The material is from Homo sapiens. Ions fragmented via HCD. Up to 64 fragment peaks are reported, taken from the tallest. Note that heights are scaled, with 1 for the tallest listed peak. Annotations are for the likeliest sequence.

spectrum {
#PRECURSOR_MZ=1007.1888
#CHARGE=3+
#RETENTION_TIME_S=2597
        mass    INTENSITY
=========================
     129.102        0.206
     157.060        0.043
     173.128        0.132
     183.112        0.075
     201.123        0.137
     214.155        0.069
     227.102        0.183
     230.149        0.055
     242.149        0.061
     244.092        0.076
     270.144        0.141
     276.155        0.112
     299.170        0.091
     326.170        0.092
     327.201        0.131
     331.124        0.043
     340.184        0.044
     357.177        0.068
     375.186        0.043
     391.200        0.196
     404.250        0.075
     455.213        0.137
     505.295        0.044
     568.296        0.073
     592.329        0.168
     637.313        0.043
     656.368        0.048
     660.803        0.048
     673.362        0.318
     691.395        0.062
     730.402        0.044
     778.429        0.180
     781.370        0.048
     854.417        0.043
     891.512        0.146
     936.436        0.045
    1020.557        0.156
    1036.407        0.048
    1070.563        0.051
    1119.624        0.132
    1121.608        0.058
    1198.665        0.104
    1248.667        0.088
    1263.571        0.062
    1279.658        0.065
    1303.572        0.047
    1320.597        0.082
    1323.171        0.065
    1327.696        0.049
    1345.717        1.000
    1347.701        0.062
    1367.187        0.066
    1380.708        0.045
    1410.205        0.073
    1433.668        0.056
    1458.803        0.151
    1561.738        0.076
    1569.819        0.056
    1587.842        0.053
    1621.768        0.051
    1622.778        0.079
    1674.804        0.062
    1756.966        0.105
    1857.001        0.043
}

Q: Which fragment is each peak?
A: [(276.155, "y2"), (404.250, "y3"), (505.295, "y4"), (592.329, "y5"), (691.395, "y6"), (778.429, "y7"), (891.512, "y8"), (1020.557, "y9"), (1119.624, "y10"), (1248.667, "y11"), (1345.717, "y12"), (673.362, "y12²⁺"), (1458.803, "y13"), (1756.966, "y16"), (1121.608, "y21²⁺"), (1279.658, "y24²⁺"), (1323.171, "y25²⁺"), (1410.205, "y27²⁺"), (201.123, "b2"), (375.186, "b4"), (1036.407, "b11"), (1263.571, "b13"), (1320.597, "b14"), (660.803, "b14²⁺"), (1433.668, "b15"), (1561.738, "b16"), (781.370, "b16²⁺"), (1674.804, "b17"), (1327.696, "y12-H2O"), (1569.819, "y14-NH3"), (183.112, "b2-H2O"), (270.144, "b3-H2O"), (357.177, "b4-H2O"), (1303.572, "b14-NH3"), (173.128, "a2"), (214.155, "int(IQ-CO)"), (227.102, "int(PE)"), (230.149, "int(TK)"), (242.149, "int(IQ)"), (299.170, "int(GIQ)"), (326.170, "int(PEV)"), (340.184, "int(LPE)"), (455.213, "int(PEVE)"), (568.296, "int(PEVEL)")]

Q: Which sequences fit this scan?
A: LSSSSSNDSGNKVGIQLPEVELSVSTKKE, probability 0.99